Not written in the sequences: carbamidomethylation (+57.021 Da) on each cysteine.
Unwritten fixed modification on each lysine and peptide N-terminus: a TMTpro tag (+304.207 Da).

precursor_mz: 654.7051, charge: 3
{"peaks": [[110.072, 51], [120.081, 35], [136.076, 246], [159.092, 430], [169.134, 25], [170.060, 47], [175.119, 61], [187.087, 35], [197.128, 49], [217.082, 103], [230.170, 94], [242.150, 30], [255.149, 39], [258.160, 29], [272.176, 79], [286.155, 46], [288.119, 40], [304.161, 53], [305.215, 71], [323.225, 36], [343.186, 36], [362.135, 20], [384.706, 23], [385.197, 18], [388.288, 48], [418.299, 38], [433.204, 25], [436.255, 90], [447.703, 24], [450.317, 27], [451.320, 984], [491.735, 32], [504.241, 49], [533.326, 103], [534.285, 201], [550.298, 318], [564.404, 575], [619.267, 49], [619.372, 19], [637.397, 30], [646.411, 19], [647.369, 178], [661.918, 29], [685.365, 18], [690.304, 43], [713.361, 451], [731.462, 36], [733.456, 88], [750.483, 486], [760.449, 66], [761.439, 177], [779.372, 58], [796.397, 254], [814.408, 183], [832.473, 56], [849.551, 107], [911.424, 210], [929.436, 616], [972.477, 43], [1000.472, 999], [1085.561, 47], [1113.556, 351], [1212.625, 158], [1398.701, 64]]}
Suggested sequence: MNYTDALVWLK [0.99]
PTMs: only the fixed ones
Chemical formula: C79[13C]14H146N16[15N]4O23S
Theoretical neutral mass: 1961.0942 Da
Precursor error: -0.3 ppm
Matched intensity: 77%
Backbone bonds with an ion: 10 of 10
Protein: Asparagine--tRNA ligase, cytoplasmic (NARS, A0A9F5MVM7)
Measured neutral mass: 1961.093 Da
Order not shown by the fragments: none
Ion assignments: 136.076 is immonium Y, 159.092 is immonium W, 217.082 is int. TD, 258.160 is int. VW-CO, 286.155 is int. VW, 288.119 is int. TDA, 305.215 is cleaved tag, 436.255 is b_1, 451.320 is y_1, 550.298 is b_2, 564.404 is y_2, 685.365 is a_3, 713.361 is b_3, 733.456 is y_3-NH3, 750.483 is y_3, 796.397 is b_4-H2O, 814.408 is b_4, 849.551 is y_4, 911.424 is b_5-H2O, 929.436 is b_5, 972.477 is a_6, 1000.472 is b_6, 1085.561 is a_7, 1113.556 is b_7, 1212.625 is b_8, 1398.701 is b_9

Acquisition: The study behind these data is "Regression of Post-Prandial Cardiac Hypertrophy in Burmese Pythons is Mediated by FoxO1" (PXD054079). Sampled organism(s): Python bivittatus. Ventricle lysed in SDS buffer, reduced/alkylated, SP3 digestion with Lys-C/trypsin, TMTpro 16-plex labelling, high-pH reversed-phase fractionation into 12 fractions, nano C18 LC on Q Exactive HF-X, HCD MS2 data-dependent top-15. Sample conditions: material: heart ventricle tissue; mixed: pooled feeding timepoints (TMT multiplex). Cleaved with trypsin. Acquisition instrument: Q Exactive HF-X. Processing: isotope clusters collapsed and converted to charge 1; other peaks left as measured.